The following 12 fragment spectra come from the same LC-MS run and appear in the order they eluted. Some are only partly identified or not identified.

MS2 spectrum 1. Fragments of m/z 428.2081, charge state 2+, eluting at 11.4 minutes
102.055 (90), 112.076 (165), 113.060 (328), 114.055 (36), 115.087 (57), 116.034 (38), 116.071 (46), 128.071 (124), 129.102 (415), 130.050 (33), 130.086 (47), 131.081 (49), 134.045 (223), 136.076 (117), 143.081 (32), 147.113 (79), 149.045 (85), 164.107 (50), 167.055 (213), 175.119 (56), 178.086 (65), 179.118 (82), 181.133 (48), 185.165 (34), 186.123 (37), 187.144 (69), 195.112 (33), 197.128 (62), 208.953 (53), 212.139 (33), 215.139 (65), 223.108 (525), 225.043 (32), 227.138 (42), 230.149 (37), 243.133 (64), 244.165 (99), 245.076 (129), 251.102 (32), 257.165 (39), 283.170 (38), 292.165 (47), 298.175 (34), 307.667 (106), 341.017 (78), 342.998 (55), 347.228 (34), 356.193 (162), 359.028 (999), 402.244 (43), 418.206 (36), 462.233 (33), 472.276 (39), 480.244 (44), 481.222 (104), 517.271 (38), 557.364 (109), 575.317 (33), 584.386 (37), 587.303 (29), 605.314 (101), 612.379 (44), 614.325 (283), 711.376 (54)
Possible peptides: unassigned

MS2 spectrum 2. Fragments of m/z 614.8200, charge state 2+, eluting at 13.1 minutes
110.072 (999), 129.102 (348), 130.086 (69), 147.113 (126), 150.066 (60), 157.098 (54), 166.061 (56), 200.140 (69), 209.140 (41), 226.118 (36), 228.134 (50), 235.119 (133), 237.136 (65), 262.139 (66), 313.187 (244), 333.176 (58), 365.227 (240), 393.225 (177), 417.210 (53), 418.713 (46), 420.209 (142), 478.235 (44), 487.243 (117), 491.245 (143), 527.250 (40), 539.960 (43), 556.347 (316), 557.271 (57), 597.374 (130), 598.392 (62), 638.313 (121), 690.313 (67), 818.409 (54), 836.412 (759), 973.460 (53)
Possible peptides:
1) GVVHPTFASADK | high
Fragment assignments: 110.072 immonium H | 129.102 a2 | 130.086 y1-NH3 | 147.113 y1 | 157.098 b2 | 209.140 int. VH-CO | 235.119 int. HP | 237.136 int. VH | 262.139 y2 | 333.176 y3 | 365.227 a4 | 393.225 b4 | 417.210 int. PTFA | 418.713 y8++ | 420.209 y4 | 478.235 y9-H2O++ | 487.243 y9++ | 491.245 y5 | 638.313 y6 | 818.409 y8-H2O | 836.412 y8 | 973.460 y9

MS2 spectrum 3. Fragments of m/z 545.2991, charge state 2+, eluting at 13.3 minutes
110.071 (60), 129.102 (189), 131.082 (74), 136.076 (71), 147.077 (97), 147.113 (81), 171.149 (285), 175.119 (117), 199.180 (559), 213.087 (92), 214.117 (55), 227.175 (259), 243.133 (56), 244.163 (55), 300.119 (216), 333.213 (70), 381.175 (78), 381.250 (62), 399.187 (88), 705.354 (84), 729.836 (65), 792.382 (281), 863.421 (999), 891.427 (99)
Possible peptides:
1) LIASENVTSR | fairly high
Fragment assignments: 175.119 y1 | 199.180 a2 | 214.117 int. NV | 227.175 b2 | 705.354 y6 | 792.382 y7 | 863.421 y8

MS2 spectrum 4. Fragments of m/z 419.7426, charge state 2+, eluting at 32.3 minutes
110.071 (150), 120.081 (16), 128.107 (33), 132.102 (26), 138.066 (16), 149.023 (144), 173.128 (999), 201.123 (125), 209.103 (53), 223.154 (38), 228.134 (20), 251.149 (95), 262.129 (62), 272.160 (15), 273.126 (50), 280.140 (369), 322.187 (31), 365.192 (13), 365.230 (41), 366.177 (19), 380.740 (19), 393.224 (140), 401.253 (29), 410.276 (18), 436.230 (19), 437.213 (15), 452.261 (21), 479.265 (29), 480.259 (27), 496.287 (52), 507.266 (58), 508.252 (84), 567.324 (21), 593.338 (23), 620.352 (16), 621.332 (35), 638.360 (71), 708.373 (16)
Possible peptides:
1) SLAAHLNL | high
Fragment assignments: 110.071 immonium H | 132.102 y1 | 173.128 a2 | 201.123 b2 | 209.103 int. AH | 223.154 int. HL-CO | 228.134 y2-H2O | 251.149 int. HL | 272.160 b3 | 280.140 int. AAH | 322.187 int. AHL | 365.192 int. HLN | 393.224 int. LAAH | 436.230 int. AHLN | 452.261 a5 | 479.265 y4-NH3 | 480.259 b5 | 496.287 y4 | 567.324 y5 | 593.338 b6 | 621.332 y6-NH3 | 638.360 y6

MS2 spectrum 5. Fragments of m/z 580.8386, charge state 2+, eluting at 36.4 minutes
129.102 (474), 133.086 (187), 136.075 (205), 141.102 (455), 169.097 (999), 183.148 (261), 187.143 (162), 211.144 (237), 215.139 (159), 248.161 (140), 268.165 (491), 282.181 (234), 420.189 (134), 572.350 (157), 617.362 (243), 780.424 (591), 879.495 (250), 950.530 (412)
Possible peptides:
1) LPAVYANALTK | high
Fragment assignments: 129.102 y1-H2O | 136.075 immonium Y | 141.102 int. PA-CO | 169.097 int. PA | 183.148 a2 | 187.143 int. LT-CO | 211.144 b2 | 215.139 int. LT | 248.161 y2 | 268.165 int. PAV | 282.181 b3 | 420.189 int. YANA | 617.362 y6 | 780.424 y7 | 879.495 y8 | 950.530 y9

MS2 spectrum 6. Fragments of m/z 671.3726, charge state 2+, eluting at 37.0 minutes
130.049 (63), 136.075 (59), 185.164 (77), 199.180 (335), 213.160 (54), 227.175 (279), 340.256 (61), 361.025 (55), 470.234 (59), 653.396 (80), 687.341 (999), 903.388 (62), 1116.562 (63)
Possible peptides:
1) LIIVTDPRTDAQ | medium
Fragment assignments: 130.049 y1-NH3 | 185.164 int. IV-CO | 199.180 a2 | 213.160 int. IV | 227.175 b2 | 340.256 b3 | 470.234 int. TDPR | 687.341 y6

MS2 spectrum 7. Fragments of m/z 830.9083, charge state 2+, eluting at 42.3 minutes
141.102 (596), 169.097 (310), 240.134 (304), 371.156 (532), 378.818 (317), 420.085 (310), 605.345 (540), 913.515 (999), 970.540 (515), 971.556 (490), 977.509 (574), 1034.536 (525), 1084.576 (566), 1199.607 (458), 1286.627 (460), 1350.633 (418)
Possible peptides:
1) AAPASDNGPFQVM[Oxidation]ALR | fairly high
Fragment assignments: 240.134 b3 | 605.345 y5 | 913.515 y8-CH4SO | 970.540 y9-CH4SO | 977.509 y8 | 1034.536 y9 | 1084.576 y10-CH4SO | 1199.607 y11-CH4SO | 1350.633 y12

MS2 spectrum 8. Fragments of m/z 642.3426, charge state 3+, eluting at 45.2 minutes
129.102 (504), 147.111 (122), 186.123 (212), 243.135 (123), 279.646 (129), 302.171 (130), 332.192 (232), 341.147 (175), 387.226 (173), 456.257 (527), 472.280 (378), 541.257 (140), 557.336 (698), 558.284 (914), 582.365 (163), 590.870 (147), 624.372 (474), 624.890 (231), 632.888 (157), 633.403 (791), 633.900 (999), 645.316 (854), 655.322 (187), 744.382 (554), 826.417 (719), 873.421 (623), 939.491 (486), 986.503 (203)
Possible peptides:
1) VGKPWGSNIIEVSPENAK | fairly high
Fragment assignments: 129.102 a2 | 147.111 y1 | 186.123 int. GK | 279.646 y5++ | 332.192 y3 | 541.257 y5-NH3 | 558.284 y5 | 645.316 y6 | 744.382 y7 | 826.417 b8 | 873.421 y8 | 939.491 b9 | 986.503 y9

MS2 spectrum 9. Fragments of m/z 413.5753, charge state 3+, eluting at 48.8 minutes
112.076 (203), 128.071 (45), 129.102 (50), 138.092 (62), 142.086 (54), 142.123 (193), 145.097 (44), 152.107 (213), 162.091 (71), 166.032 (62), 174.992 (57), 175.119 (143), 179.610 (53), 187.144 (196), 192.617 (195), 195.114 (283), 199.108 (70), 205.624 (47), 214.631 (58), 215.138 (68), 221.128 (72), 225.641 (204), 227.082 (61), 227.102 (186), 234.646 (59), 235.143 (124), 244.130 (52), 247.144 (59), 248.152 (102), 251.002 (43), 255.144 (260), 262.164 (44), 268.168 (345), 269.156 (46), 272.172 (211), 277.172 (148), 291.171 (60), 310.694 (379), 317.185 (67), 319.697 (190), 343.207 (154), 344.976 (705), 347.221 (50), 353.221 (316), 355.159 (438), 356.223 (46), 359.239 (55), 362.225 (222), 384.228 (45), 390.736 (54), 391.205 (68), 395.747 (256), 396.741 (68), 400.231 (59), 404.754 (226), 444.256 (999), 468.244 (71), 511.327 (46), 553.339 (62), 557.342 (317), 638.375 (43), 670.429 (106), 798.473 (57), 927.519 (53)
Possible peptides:
1) LTPEQLITAPR | high
Fragment assignments: 175.119 y1 | 187.144 a2 | 215.138 b2 | 255.144 y2-NH3 | 272.172 y2 | 343.207 y3 | 355.159 int. PEQ | 390.736 y7-H2O++ | 444.256 y4 | 468.244 int. PEQL | 557.342 y5 | 670.429 y6 | 798.473 y7 | 927.519 y8

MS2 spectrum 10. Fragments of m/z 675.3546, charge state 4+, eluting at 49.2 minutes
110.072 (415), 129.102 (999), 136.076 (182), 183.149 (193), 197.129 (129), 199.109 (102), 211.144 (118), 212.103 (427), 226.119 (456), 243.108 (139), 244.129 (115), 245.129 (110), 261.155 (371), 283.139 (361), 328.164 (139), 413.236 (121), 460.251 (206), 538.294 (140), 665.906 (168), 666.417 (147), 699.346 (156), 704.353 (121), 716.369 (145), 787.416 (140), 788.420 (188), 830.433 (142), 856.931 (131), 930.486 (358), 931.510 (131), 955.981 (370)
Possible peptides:
1) LPNAGVVHPTFASADKYTLQQAQNK | fairly high
Fragment assignments: 110.072 immonium H | 129.102 y1-H2O | 136.076 immonium Y | 183.149 a2 | 199.109 int. PT | 211.144 b2 | 212.103 int. PN | 243.108 int. QN | 244.129 y2-NH3 | 261.155 y2 | 283.139 int. PNA | 460.251 y4 | 538.294 int. PNAGVV | 699.346 y6-NH3 | 716.369 y6 | 856.931 y15++ | 955.981 y17++

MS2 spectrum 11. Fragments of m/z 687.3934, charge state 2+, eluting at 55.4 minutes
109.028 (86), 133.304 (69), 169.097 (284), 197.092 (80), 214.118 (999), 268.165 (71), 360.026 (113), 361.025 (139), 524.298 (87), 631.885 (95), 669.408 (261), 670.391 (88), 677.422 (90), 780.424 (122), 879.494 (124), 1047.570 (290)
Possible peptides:
1) VNLPAVYANALTK | fairly high
Fragment assignments: 169.097 int. PA | 197.092 b2-NH3 | 214.118 b2 | 268.165 int. PAV | 524.298 y10++ | 780.424 y7 | 879.494 y8 | 1047.570 y10

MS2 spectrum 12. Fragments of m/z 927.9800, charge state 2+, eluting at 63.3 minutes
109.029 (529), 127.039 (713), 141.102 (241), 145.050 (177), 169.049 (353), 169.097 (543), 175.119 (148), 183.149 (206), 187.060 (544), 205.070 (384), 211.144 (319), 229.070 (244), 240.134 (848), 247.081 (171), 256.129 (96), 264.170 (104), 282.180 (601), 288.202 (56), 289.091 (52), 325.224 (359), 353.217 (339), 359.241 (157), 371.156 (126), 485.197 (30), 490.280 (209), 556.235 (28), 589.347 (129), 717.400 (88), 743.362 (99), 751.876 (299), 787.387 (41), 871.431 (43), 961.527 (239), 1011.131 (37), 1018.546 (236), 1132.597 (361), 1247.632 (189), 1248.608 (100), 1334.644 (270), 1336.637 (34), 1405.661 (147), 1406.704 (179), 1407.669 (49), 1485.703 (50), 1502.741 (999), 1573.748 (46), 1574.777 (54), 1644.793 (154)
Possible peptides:
1) LPAAPASDNGPFQVMALR | high
Fragment assignments: 141.102 int. PA-CO | 169.097 int. PA | 175.119 y1 | 183.149 a2 | 211.144 b2 | 240.134 int. PAA | 256.129 int. PAS | 264.170 b3-H2O | 282.180 b3 | 288.202 y2 | 325.224 a4 | 353.217 b4 | 359.241 y3 | 371.156 int. PASD | 485.197 int. PASDN | 490.280 y4 | 589.347 y5 | 717.400 y6 | 743.362 y14-NH3++ | 751.876 y14++ | 787.387 y15++ | 871.431 y17++ | 961.527 y8 | 1018.546 y9 | 1132.597 y10 | 1247.632 y11 | 1248.608 b13-H2O | 1334.644 y12 | 1405.661 y13 | 1485.703 y14-NH3 | 1502.741 y14 | 1573.748 y15 | 1644.793 y16

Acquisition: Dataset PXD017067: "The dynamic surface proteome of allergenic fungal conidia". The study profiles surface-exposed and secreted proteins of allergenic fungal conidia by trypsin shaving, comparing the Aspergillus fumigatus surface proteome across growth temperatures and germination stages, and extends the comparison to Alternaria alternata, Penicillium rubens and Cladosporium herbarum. Enzyme: trypsin. Acquired on Q Exactive.